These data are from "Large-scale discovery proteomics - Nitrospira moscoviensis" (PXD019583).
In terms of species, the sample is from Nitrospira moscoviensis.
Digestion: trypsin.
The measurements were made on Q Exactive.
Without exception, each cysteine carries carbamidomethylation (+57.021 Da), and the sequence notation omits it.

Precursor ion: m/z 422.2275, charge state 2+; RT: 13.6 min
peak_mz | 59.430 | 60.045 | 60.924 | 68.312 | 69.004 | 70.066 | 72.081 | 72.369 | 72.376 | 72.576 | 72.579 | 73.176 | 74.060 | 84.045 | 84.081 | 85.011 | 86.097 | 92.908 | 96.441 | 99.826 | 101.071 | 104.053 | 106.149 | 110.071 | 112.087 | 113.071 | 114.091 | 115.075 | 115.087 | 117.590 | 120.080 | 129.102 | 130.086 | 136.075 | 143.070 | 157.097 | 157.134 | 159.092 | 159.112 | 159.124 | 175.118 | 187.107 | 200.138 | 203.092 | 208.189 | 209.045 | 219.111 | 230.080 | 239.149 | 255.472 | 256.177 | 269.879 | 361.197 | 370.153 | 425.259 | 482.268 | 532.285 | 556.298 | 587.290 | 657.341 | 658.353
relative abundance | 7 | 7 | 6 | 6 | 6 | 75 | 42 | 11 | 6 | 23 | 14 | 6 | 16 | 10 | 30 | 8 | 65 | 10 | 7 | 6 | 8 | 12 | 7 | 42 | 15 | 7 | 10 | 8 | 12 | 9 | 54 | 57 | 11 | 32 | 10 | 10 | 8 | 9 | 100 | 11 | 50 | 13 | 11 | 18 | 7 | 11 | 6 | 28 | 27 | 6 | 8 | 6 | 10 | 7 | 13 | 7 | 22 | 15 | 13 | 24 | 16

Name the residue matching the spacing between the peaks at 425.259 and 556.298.
Gap: 131.039 | Match: methionine (M) | Residue mass: 131.040

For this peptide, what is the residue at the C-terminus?
Arginine [R].

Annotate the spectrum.
y1 +R 175.12, y3 +HL 425.26, y4 +M 556.30, y5 +T 657.34, b2 +SV 187.11, a1 60.05, a2 159.11, int. TMH 370.15, V immonium 72.08, T immonium 74.06, L/I immonium 86.10, M immonium 104.05, H immonium 110.07, R-NH3 immonium 112.09

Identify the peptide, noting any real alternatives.
SVTMHLR 90%

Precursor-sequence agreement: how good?
The mass error is -3.3 ppm, as the calculated m/z is 422.2289.

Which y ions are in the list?
y1, y3, y4 and y5.

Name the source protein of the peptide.
Uncharacterized protein (NITMOv2_1400, A0A0K2GB61), residues 91 to 97.

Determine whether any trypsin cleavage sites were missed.
Count: 0.